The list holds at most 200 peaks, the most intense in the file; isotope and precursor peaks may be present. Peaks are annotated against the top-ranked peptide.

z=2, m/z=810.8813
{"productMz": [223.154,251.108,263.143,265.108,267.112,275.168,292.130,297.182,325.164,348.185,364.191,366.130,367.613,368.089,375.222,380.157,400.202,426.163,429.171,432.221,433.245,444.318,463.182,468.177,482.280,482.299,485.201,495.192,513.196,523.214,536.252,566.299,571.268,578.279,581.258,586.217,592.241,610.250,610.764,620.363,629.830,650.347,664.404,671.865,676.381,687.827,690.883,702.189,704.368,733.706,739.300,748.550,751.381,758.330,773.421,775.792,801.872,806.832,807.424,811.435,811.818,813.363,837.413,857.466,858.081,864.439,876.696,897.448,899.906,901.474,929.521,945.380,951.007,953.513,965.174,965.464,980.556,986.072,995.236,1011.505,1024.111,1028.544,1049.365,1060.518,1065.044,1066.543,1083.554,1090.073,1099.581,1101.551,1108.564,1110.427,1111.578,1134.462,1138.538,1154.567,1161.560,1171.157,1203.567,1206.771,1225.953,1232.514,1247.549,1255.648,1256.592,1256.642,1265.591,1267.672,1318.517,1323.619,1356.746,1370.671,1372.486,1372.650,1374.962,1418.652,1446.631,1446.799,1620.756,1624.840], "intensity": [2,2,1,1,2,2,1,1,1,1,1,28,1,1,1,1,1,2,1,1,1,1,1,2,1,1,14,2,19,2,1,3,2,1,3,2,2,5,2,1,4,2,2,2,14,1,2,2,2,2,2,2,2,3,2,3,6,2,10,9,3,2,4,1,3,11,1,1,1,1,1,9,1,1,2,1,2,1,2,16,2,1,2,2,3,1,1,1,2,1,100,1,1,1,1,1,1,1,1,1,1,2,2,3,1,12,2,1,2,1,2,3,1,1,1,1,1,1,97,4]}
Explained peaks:
251.108	b2
366.130	b3
426.163	int(YDF)
485.201	a4
495.192	b4-H2O
513.196	b4
592.241	b5-H2O
610.250	b5
676.381	y5
739.300	b6-H2O
801.872	precursor-H2O++
807.424	y6
864.439	y7
945.380	b8
1011.505	y8
1108.564	y9
1232.514	b11
1255.648	y10
1370.671	y11
1418.652	a12
1446.631	b12
1620.756	precursor
Call: SYDFPFGMGMVK(hib)R
Match confidence: 90%
Mods: hydroxyisobutyrylation on K12
Theoretical neutral mass: 1619.7476 Da
Precursor mass error: +0.3 ppm
Intensity explained: 68%
Bonds covered: 9 of 12
Protein's organism: Mus musculus

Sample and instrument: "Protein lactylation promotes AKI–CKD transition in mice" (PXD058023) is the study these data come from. Species sampled: Mus musculus. The sample: material: kidney. The digestion used trypsin. Recorded on timsTOF Pro. Multiply charged fragments may be listed at their singly charged m/z, since the data were charge-deconvoluted.